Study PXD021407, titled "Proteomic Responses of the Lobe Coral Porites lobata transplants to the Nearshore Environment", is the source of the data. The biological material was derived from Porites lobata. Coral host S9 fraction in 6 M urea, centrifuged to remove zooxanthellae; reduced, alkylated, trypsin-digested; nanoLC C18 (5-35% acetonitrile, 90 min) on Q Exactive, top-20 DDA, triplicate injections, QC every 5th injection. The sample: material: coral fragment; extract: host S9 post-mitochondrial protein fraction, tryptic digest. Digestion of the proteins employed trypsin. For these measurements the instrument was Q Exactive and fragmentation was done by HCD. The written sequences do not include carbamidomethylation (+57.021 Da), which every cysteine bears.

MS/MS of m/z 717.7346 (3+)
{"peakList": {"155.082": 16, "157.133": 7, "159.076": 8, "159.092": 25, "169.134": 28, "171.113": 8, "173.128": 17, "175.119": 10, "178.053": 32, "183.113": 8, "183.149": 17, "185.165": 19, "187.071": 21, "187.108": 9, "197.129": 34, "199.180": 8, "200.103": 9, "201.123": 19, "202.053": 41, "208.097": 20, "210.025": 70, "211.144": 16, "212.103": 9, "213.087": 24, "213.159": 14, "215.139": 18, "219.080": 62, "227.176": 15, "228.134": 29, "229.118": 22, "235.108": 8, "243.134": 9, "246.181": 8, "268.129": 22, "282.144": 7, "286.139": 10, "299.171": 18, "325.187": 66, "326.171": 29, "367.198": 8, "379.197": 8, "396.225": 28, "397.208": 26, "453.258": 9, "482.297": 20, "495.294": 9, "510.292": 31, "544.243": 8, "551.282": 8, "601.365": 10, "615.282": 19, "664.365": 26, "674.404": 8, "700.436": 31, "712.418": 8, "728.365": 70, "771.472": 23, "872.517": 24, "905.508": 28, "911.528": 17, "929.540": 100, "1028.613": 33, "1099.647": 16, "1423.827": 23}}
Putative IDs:
#1 AM(+15.99)PDLALPVQAVGTAVQNLVK	firm, 99%
Chemical formula: C95H163N25O29S; Calculated monoisotopic mass: 2150.1769 Da; Error: +2.3 ppm; Cleavages seen: 12 of 20; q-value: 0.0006; Protein match: Vinculin (PLOB_00004932, A0ABN8QBZ3); Position in protein: 35-55; Protein's organism: Porites lobata
Matched peaks:
y2+	246.18
y5+	601.37
y6+	700.44
y7+	771.47
y8+	872.52
y9+	929.54
y10+	1028.61
y11+	1099.65
y14+	1423.83
y14++	712.42
b2+	219.08
b5+	544.24
b6+	615.28
b7+	728.37
y9-H2O+	911.53
b2-CH4SO+	155.08
b6-CH4SO+	551.28
b7-CH4SO+	664.37
int(AVG)	228.13
int(VQA)	299.17
int(PVQ)	325.19
int(PDL)	326.17
int(PVQA)	396.23
int(PDLA)	397.21
int(PVQAV)	495.29
int(PDLAL)	510.29